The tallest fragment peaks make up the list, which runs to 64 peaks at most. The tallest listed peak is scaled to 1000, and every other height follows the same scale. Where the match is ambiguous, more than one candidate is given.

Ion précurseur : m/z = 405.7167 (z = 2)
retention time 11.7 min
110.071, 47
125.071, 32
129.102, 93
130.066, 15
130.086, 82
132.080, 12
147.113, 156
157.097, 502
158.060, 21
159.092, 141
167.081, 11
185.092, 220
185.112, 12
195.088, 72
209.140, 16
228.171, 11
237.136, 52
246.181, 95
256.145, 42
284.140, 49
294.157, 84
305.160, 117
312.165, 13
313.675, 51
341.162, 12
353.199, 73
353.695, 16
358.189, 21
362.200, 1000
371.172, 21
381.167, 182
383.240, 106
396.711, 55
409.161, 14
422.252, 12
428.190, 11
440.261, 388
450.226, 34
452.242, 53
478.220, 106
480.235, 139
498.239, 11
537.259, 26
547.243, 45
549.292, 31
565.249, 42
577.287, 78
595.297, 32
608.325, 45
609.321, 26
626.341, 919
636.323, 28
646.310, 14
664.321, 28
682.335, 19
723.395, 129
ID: SPWGHVK [99%]
PTMs: none | Monoisotopic mass: 809.4184 Da | Mass error: +0.5 ppm | Matched intensity: 92% | Bond coverage: 6 of 6 | From protein: Large ribosomal subunit protein uL2 (rplB, B2UMT7) | Organism: Akkermansia muciniphila
Peak annotations: 110.071 [imm(H)], 129.102 [y1-H2O], 130.086 [y1-NH3], 147.113 [y1], 157.097 [a2], 159.092 [imm(W)], 167.081 [b2-H2O], 185.092 [b2], 195.088 [int(GH)], 209.140 [int(HV-CO)], 228.171 [y2-H2O], 237.136 [int(HV)], 246.181 [y2], 256.145 [int(PW-CO)], 284.140 [int(PW)], 294.157 [int(GHV)], 305.160 [y5-NH3(2+)], 313.675 [y5(2+)], 341.162 [int(PWG)], 362.200 [y6(2+)], 371.172 [b3], 381.167 [int(WGH)], 383.240 [y3], 396.711 [p-H2O(2+)], 422.252 [y4-H2O], 428.190 [b4], 440.261 [y4], 478.220 [int(PWGH)], 480.235 [int(WGHV)], 537.259 [a5], 547.243 [b5-H2O], 565.249 [b5], 577.287 [int(PWGHV)], 609.321 [y5-NH3], 626.341 [y5], 636.323 [a6], 646.310 [b6-H2O], 664.321 [b6], 723.395 [y6]

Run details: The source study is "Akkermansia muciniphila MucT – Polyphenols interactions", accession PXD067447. Sample organism: Akkermansia muciniphila ATCC BAA-835. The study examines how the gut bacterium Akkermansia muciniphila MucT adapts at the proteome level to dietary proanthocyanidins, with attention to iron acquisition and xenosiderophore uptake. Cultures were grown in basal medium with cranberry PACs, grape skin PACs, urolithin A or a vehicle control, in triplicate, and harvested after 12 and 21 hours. The sample: strain: MucT (ATCC BAA-835); material: cells; medium: basal medium; treatment: vehicle control; time: 21 h. The proteins were cleaved with trypsin. Spectra were acquired by HCD fragmentation; the instrument was Orbitrap Exploris 480.